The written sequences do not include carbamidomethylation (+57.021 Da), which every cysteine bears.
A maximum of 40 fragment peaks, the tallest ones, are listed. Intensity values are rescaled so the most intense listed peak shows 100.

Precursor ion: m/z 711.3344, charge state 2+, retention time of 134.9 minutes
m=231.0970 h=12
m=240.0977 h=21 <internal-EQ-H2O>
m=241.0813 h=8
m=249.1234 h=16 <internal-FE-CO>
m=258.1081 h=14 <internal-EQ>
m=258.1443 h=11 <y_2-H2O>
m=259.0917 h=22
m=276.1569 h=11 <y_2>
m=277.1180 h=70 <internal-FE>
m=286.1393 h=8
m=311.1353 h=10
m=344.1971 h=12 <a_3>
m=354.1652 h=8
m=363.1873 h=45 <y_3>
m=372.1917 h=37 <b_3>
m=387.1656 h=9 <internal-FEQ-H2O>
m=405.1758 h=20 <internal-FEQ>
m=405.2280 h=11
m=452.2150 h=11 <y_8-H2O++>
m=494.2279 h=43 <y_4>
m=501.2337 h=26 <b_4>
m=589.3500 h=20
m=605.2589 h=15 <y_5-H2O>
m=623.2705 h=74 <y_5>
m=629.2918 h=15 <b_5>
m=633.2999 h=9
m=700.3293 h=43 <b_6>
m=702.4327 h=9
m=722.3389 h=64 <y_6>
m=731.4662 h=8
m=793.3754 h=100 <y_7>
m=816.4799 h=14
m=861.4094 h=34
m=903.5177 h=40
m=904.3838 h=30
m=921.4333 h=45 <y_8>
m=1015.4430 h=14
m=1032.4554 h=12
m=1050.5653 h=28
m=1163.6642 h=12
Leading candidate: [Gln->pyro-Glu]-QLFEQAVEMSEK
Match confidence: 0.99
Modified residues: cyclisation to pyroglutamate on the N-terminus
Monoisotopic mass: 1420.6544 Da
Error: -0.1 ppm
Cleavages seen: 8 of 11
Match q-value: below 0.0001
Source protein: Small ribosomal subunit protein uS2 (rpsB, O67809)
Location: 251-262
Stretches of unproven order: Q1-F3, E11-K12

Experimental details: Sample species: Aquifex aeolicus. Recorded for this sample: strain: VF5; material: cells; medium: SME mineral medium with thiosulfate under H2/CO2; time: late exponential phase; extract: total protein extract (5% SDS), S-Trap digestion. Proteins were proteolysed with trypsin. Instrument used: Q Exactive. Fragmentation used: HCD.